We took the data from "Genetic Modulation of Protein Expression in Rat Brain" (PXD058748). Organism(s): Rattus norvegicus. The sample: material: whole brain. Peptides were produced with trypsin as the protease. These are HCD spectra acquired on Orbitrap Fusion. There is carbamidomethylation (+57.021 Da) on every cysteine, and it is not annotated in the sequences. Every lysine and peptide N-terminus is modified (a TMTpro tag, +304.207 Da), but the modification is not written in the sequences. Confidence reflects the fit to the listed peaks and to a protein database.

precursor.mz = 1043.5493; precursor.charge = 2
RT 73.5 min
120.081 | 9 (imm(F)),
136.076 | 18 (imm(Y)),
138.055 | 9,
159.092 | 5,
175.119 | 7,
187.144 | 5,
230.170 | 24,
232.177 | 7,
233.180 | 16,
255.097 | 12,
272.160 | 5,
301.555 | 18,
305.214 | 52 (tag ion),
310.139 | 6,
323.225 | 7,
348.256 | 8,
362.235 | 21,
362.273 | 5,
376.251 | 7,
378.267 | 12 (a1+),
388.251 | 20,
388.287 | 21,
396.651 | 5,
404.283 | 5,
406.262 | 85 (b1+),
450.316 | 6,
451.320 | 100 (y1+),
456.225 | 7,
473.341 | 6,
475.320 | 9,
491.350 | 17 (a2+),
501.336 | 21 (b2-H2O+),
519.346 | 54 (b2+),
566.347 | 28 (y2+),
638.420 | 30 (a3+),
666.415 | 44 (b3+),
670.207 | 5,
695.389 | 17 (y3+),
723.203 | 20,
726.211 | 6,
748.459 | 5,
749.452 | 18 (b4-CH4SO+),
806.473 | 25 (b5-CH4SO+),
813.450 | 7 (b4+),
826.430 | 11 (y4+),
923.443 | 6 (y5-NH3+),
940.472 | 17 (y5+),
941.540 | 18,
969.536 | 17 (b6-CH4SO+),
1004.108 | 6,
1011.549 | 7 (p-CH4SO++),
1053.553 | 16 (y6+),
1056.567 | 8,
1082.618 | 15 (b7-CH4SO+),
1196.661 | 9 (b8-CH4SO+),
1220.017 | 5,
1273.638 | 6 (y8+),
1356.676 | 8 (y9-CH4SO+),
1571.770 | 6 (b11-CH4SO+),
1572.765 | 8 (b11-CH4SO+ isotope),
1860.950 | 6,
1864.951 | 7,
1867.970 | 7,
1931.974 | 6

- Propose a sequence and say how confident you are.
  TIFM[Oxidation]GYLNMEDK
P(correct): 99%

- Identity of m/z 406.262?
  The peak at m/z 406.262 is assigned to b1+, which represents the first residue (T), charge 1+.

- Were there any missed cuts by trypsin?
  No missed cleavages.